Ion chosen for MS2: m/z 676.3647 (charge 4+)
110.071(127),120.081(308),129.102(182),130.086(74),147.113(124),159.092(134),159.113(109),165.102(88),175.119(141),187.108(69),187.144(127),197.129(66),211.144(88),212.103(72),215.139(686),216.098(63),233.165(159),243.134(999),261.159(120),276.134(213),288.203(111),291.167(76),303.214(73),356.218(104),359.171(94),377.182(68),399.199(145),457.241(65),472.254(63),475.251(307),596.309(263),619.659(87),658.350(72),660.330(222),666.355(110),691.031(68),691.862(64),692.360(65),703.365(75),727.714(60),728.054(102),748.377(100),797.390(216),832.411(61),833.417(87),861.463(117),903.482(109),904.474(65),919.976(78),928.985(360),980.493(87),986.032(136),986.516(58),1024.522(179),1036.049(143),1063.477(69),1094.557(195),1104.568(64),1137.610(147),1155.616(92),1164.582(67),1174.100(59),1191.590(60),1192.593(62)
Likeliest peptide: IEIFQTLPVREPSPPSIHGQPSSGK at M+1
Confidence: 0.90
Molecular formula: C121H193N33O37
Share of listed intensity explained: 66%
Taxon: Homo sapiens
Residues the ladder does not order: I1-E2, F4-Q5, T6-L7, P8-S13, P15-I17, G19-Q20, P21-S22, S23-G24
Interpreted peaks: 147.11 y1 +K; 291.17 y3 +SG; 475.25 y5 +PS; 660.33 y7 +GQ; 797.39 y8 +H; 399.20 y8²⁺; 1094.56 y11 +PSI; 596.31 y12²⁺ +P; 928.99 y18²⁺; 619.66 y18³⁺; 1036.05 y20²⁺ +TL; 691.03 y20³⁺; 243.13 b2 +IE; 356.22 b3 +I; 129.10 y1-H2O; 130.09 y1-NH3; 187.11 y2-NH3; 457.24 y5-H2O; 919.98 y18-H2O²⁺; 215.14 a2; 197.13 int(PV); 211.14 int(LP); 233.17 int(IF-CO); 261.16 int(IF); 276.13 int(FQ); 359.17 int(FQT-H2O); 377.18 int(FQT); 666.36 int(PVREPS); 110.07 immonium H; 120.08 immonium F

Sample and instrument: Sample: Homo sapiens. Sample conditions: clinical group: histologically normal; time: adult; material: spinal cord; extract: SDS-PAGE gel protein fractionation; method: gel fractionation, LTQ Orbitrap Elite; fraction: 06. Digestion enzyme: trypsin. The method of fragmentation was HCD.